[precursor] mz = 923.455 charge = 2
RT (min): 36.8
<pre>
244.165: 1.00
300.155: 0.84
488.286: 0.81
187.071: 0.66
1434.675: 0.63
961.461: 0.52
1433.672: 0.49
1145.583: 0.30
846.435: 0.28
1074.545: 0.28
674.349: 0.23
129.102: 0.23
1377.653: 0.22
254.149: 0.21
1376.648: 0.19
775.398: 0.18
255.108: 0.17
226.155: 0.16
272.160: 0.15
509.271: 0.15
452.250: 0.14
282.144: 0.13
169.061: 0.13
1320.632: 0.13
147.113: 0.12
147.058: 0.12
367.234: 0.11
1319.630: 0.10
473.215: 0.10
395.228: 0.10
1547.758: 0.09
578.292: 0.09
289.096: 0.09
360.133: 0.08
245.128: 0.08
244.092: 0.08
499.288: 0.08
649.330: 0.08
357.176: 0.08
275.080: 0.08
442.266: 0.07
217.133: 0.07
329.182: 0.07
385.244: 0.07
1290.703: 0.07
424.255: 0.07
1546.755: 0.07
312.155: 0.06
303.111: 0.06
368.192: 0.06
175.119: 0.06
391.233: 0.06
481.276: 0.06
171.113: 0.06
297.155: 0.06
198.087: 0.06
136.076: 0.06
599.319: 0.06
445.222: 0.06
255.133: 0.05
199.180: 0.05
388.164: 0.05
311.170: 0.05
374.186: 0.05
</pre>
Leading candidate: EGLLGGC[+71.0371]AIDATGEPFPK
P(correct): 0.90
Mods: propionamide on C7
Chemical formula: C81H128N20O27S
Calculated monoisotopic mass: 1844.8979 Da
Share of listed intensity explained: 80%
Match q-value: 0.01
From protein: 3-isopropylmalate dehydrogenase (leuB, A3DHI2)
Precursor neutral mass: 1844.895 Da
Peak annotations:
ion	m/z
y2	244.165
b3	300.155
y4	488.286
b2	187.071
y14 M+1	1434.675
y9	961.461
y14	1433.672
y11	1145.583
y8	846.435
y10	1074.545
y6	674.349
y1-H2O	129.102
y13 M+1	1377.653
y13	1376.648
y7	775.398
y2-H2O	226.155
a3	272.160
b6-H2O	509.271
b5-H2O	452.250
b3-H2O	282.144
b2-H2O	169.061
y12 M+1	1320.632
y1	147.113
y12	1319.630
b4-H2O	395.228
y15 M+1	1547.758
int. GGC[+71.0371]	289.096
int. GGC[+71.0371]A	360.133
int. PF	245.128
int. PF-CO	217.133
y15	1546.755
int. GC[+71.0371]A	303.111
y3	391.233
int. GL	171.113
y5-H2O	599.319

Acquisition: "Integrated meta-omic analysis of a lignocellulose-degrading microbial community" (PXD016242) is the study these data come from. Cells separated from substrate by centrifugation, bead-beating lysis, SDS-PAGE with each lane cut into 16 slices, in-gel trypsin digestion, C18 desalting; nanoLC-MS/MS on Q Exactive, 90 min gradient, data-dependent top-10, label-free quantification. The sample: organism: SEM1b microbial consortium (Ruminiclostridium thermocellum, Coprothermobacter proteolyticus, Methanothermobacter thermautotrophicus and others); material: cells from culture; medium: spruce cellulose medium; time: 13 h. The proteins had been digested by trypsin. The fragmentation method was HCD, and the measurements were made on Q Exactive.